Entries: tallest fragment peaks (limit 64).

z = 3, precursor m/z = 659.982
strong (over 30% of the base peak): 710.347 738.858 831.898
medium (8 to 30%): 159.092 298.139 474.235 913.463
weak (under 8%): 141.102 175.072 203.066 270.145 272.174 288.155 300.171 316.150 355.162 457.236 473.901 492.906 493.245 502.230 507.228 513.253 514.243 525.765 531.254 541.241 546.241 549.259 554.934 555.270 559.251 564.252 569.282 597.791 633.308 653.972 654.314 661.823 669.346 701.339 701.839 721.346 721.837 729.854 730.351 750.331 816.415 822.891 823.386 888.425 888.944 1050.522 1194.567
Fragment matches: immonium W 159.092; a2 175.072; b2 203.066; internal LW-CO 272.174; a3 288.155; b3-H2O 298.139; internal LW 300.171; b3 316.150; y8++ 457.236; a4 474.235; b4 502.230; internal PGAGSH 507.228; y4 513.253; y9++ 525.765; a5 531.254; b5-H2O 541.241; y16+++ 554.934; y16+++ iso1 555.270; b5 559.251; y10++ 569.282; y11++ 597.791; y12++ 633.308; parent-H2O+++ 653.972; y13++ 661.823; y6 669.346; y14-H2O++ 701.339; y14-NH3++ 701.839; y14++ 710.347; y15-H2O++ 729.854; y15-NH3++ 730.351; y15++ 738.858; y7 816.415; y16-H2O++ 822.891; y16++ 831.898; y8 913.463; y9 1050.522; y11 1194.567
Top candidate: DSLWGPGAGSHPFGVHNSR
Posterior probability: 0.99
Mods: none
Theoretical neutral mass: 1976.9242 Da
Share of listed intensity explained: 89%
Bond coverage: 13 of 18
Precursor neutral mass: 1976.924 Da

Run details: The sample: run type: standard. Fragmentation | HCD. Origin: chemical peptide synthesis.